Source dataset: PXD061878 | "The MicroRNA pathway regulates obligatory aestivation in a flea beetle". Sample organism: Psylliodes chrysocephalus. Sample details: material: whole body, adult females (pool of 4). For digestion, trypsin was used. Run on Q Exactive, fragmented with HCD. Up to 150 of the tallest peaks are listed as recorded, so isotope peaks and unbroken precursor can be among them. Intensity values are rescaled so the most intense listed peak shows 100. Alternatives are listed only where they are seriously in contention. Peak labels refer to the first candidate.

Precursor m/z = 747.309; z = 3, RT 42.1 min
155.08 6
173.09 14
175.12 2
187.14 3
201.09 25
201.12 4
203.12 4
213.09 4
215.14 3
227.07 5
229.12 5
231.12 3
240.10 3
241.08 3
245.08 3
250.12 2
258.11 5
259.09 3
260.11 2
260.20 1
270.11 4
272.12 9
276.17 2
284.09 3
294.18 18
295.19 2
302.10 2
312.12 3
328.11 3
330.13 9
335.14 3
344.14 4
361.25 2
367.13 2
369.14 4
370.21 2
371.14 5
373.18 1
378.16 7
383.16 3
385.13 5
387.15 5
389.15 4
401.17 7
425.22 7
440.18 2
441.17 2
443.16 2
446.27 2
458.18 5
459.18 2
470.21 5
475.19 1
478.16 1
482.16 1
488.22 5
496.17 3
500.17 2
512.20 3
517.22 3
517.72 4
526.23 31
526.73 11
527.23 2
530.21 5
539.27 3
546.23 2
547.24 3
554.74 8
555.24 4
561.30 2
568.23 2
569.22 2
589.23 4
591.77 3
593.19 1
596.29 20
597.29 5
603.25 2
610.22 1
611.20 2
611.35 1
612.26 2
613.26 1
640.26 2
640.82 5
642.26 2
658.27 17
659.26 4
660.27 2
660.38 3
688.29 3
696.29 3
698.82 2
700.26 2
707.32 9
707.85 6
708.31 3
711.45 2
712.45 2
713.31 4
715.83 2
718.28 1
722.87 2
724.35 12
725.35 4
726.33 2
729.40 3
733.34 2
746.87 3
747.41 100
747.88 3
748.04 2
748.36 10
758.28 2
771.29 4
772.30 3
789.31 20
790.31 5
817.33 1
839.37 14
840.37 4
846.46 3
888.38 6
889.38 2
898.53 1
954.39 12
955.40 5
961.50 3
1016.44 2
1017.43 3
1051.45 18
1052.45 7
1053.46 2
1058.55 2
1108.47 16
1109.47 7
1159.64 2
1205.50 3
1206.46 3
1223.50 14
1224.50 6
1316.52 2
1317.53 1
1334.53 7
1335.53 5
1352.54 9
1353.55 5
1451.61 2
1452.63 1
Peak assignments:
y2: 294.18
y3: 425.22
y4: 539.27
y5: 596.29
y6: 724.35
y7: 839.37
y8: 954.39
y9: 1051.45
y9 2+: 526.23
y10: 1108.47
y10 2+: 554.74
y11: 1223.50
y11 2+: 612.26
y12: 1352.54
y13: 1451.61
b2: 201.09
b3: 272.12
b4: 401.17
b5: 530.21
b6: 658.27
b7: 789.31
b8: 888.38
y2-H2O: 276.17
y6-NH3: 707.32
y9-H2O 2+: 517.22
y9-NH3 2+: 517.72
y10-NH3 2+: 546.23
y11-H2O: 1205.50
y11-H2O 2+: 603.25
y12-H2O: 1334.53
b4-H2O: 383.16
b5-H2O: 512.20
b6-H2O: 640.26
b7-H2O: 771.29
a2: 173.09
int GP: 155.08
int MV-CO: 203.12
int PD: 213.09
int ED-H2O: 227.07
int VE: 229.12
int MV: 231.12
int EQ-H2O: 240.10
int EE-H2O: 241.08
int ED: 245.08
int EQ: 258.11
int EE: 259.09
int QM: 260.11
int DGP: 270.11
int EDG-H2O: 284.09
int EDG: 302.10
int EAE-H2O: 312.12
int PDD: 328.11
int EAE: 330.13
int VED: 344.14
int EQM-H2O: 371.14
int DGPD: 385.13
int EEQ: 387.15
int EQM: 389.15
int AEEQ: 458.18
int MVED: 475.19
int EQMV: 488.22
y2 iso1: 295.19
y9 2+ iso1: 526.73
y9 2+ iso2: 527.23
y10 2+ iso1: 555.24
y5 iso1: 597.29
y6 iso1: 725.35
b7-H2O iso1: 772.30
b7 iso1: 790.31
y7 iso1: 840.37
b8 iso1: 889.38
y8 iso1: 955.40
y9 iso1: 1052.45
y9 iso2: 1053.46
y11 iso1: 1224.50
y12-H2O iso1: 1335.53
y12 iso1: 1353.55
Suggested sequence: AEAEEQMVEDGPDDQGNMFK
Confidence in the match: firm
Also possible: none in contention
Modifications: none; Molecular formula: C91H138N24O38S2; Matched intensity: 64%; Protein match: Cytochrome c1, heme protein, mitochondrial (PSYICH_LOCUS10182, A0A9P0D3K0); Species: Psylliodes chrysocephalus; Measured neutral mass: 2238.905 Da; Stretches of unproven order: A1-E2, F19-K20